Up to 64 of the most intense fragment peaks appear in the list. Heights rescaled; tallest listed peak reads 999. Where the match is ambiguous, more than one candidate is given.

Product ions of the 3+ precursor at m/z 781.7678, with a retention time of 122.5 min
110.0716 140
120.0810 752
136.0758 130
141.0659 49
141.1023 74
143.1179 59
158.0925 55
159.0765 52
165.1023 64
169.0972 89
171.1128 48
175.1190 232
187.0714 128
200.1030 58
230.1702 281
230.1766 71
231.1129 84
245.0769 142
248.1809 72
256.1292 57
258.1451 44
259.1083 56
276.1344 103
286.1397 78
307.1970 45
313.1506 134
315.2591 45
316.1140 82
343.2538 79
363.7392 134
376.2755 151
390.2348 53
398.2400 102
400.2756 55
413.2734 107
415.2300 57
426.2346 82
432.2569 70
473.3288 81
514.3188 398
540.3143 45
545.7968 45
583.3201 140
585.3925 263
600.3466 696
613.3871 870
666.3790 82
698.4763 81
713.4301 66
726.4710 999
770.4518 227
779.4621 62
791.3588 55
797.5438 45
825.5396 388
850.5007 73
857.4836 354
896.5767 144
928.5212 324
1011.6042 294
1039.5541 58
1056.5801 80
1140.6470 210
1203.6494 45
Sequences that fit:
- (+229.16)-LGNVLVADEFQASGIPASGIR, 99%
Share of listed intensity explained: 84%
Organism: Homo sapiens
Measured neutral mass: 2342.282 Da
Interpreted peaks:
175.1190: y1
432.2569: y4
600.3466: y6
713.4301: y7
770.4518: y8
857.4836: y9
928.5212: y10
1056.5801: y11
1203.6494: y12
343.2538: b1
400.2756: b2
514.3188: b3
613.3871: b4
726.4710: b5
825.5396: b6
896.5767: b7
1011.6042: b8
1140.6470: b9
158.0925: y1-NH3
415.2300: y4-NH3
583.3201: y6-NH3
1039.5541: y11-NH3
315.2591: a1
585.3925: a4
698.4763: a5
797.5438: a6
141.0659: int. AS-H2O
141.1023: int. PA-CO
143.1179: int. VA-CO
159.0765: int. AS
169.0972: int. PA
171.1128: int. VA
187.0714: int. AD
200.1030: int. QA
245.0769: int. DE
256.1292: int. PAS
258.1451: int. SGI
276.1344: int. FQ
286.1397: int. VAD
313.1506: int. PASG
316.1140: int. ADE
426.2346: int. PASGI
120.0810: immonium F
230.1702: whole tag

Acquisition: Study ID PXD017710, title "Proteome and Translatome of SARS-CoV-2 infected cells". The sample material stems from Homo sapiens. Sample details: run type: fraction series; material: cells; fraction: 5. Protease used: trypsin. MS/MS on Q Exactive HF, fragmentation by HCD.